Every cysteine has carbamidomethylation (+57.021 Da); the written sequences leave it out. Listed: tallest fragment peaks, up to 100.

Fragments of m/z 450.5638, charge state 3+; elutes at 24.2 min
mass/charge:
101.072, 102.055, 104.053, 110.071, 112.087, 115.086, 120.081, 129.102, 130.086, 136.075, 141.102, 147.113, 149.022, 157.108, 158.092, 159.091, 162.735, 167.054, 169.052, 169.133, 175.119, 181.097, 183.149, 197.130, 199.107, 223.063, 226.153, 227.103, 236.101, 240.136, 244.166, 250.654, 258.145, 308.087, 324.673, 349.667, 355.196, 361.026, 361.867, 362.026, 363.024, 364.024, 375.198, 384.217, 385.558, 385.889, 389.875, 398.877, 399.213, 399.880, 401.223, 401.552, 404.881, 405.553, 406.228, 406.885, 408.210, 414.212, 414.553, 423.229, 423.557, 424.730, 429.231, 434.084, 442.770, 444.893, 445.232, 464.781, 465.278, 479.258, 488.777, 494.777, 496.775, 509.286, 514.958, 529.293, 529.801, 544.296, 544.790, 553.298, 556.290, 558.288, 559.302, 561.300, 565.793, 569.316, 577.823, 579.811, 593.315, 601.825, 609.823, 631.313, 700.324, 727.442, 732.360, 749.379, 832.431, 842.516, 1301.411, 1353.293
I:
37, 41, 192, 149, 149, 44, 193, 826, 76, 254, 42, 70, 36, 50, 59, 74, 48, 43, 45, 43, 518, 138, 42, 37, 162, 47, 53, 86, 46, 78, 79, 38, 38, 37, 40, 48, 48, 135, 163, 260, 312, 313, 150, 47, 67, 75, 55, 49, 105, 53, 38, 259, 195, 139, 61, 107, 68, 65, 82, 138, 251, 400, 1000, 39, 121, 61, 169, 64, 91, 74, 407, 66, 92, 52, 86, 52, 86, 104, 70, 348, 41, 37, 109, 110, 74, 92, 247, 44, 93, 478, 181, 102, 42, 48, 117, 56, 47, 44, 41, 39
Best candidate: M[Oxidation]PEKVTWMRR [secure]
Modified residues: oxidation on M1
Molecular formula: C58H96N18O15S2
Calculated mass: 1348.6744 Da
Precursor mass error: -3.6 ppm
Share of listed intensity explained: 41%
Cleavages seen: 7 of 9
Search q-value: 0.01
Neutral mass: 1348.670 Da
Stretches of unproven order: W7-R9
Fragment matches: 175.12 = y1, 324.67 = y4^2, 749.38 = y5, 375.20 = y5^2, 424.73 = y6^2, 488.78 = y7^2, 553.30 = y8^2, 601.83 = y9^2, 401.55 = y9^3, 157.11 = y1-H2O, 158.09 = y1-NH3, 445.23 = y3-NH3, 631.31 = y4-NH3, 732.36 = y5-NH3, 544.30 = y8-H2O^2, 544.79 = y8-NH3^2, 593.32 = y9-NH3^2, 181.10 = b2-CH4SO, 429.23 = prec-CH4SO^3, 444.89 = prec-NH3^3, 355.20 = internal PEK, 102.06 = imm. E, 104.05 = imm. M, 112.09 = imm. R-NH3, 159.09 = imm. W

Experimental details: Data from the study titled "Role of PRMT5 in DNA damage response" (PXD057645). Material from Homo sapiens was analysed. Protein cleavage by trypsin. Instrument = Orbitrap Exploris 240; fragmentation = HCD.